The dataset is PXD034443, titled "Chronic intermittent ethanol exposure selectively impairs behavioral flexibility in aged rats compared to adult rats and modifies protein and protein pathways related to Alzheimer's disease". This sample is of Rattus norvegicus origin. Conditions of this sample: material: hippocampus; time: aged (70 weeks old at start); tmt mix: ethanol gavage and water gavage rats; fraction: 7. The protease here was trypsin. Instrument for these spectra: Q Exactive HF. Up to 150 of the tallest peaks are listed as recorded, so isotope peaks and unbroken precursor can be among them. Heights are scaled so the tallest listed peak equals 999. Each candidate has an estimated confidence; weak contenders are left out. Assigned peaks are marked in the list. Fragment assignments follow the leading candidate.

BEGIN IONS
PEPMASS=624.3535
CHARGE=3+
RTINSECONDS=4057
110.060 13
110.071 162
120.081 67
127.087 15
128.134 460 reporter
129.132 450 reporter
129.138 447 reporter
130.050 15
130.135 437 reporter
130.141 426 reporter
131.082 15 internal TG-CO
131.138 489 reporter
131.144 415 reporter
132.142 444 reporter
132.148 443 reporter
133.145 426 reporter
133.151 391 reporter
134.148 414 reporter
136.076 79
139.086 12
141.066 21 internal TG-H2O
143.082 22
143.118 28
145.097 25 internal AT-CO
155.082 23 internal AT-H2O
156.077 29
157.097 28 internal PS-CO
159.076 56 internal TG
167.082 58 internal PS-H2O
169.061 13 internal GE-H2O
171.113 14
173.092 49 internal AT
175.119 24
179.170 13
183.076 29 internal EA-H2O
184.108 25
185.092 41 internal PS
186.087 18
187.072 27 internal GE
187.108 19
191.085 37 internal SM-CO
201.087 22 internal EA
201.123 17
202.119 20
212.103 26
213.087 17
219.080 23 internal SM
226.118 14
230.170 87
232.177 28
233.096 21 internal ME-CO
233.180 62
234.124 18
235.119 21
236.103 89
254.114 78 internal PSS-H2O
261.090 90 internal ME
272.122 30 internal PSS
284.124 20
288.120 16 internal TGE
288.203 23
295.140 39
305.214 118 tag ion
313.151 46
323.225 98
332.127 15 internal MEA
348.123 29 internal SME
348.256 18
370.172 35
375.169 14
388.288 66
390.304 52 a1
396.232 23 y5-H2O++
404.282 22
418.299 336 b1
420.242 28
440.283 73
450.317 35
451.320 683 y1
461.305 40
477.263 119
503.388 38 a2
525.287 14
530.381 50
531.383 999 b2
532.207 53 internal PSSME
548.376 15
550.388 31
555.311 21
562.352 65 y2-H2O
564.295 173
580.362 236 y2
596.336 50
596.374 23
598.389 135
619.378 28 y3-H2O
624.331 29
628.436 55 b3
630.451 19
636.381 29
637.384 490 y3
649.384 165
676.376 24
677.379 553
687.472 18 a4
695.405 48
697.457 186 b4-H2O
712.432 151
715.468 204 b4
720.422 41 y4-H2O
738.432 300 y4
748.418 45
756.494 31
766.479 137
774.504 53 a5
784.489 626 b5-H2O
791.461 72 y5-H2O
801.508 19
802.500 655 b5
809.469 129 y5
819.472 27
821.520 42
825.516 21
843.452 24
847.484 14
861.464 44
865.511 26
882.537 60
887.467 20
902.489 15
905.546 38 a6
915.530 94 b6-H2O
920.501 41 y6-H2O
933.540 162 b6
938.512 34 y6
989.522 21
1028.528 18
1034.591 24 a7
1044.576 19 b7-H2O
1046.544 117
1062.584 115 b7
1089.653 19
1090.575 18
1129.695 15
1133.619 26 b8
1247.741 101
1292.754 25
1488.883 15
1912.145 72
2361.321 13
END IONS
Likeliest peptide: [TMTpro]-LLPSSMEATGEK[TMTpro] [0.99]
Mods: a TMTpro tag on the N-terminus and a TMTpro tag on K12 | Elemental formula: C69[13C]14H141N15[15N]4O26S | Calculated mass: 1870.0367 Da | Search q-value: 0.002 | Organism: Rattus norvegicus